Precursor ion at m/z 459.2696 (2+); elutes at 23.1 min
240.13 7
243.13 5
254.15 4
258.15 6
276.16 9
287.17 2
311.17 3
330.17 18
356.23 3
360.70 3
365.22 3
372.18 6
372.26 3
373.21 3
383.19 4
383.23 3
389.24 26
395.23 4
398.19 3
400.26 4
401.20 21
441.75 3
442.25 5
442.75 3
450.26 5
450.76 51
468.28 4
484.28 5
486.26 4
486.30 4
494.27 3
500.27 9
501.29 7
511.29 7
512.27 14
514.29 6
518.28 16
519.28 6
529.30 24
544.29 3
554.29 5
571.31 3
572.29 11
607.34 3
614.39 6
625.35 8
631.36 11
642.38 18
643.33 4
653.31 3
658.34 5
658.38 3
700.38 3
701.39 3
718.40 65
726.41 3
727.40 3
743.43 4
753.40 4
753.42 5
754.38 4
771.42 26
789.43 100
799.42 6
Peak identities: int LE 243.13, y(2)-H2O 258.15, y(2) 276.16, b(3) 287.17, int SLE 330.17, int ELE 372.18, a(4) 372.26, b(4)-NH3 383.23, y(3) 389.24, b(4) 400.26, int ASLE 401.20, precursor-H2O++ 450.26, precursor-NH3++ 450.76, y(4)-H2O 500.27, b(5)-H2O 511.29, b(5)-NH3 512.27, y(4) 518.28, b(5) 529.30, a(6) 614.39, b(6)-NH3 625.35, y(5) 631.36, b(6) 642.38, y(6)-H2O 700.38, y(6) 718.40, a(7) 743.43, b(7)-H2O 753.42, b(7)-NH3 754.38, b(7) 771.42, y(7) 789.43
Match: KASLELEK (prob. 65%) / KASLEIEK (prob. 35%)
The sequence fits with Ile and with Leu.

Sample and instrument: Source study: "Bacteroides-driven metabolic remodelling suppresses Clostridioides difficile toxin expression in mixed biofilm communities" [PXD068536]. Biological source: Phocaeicola dorei CL02T00C15. Conditions of this sample: strain: CL02T00C15; medium: SAB+ broth. The proteins underwent trypsin digestion. Note that the instrument was timsTOF Pro.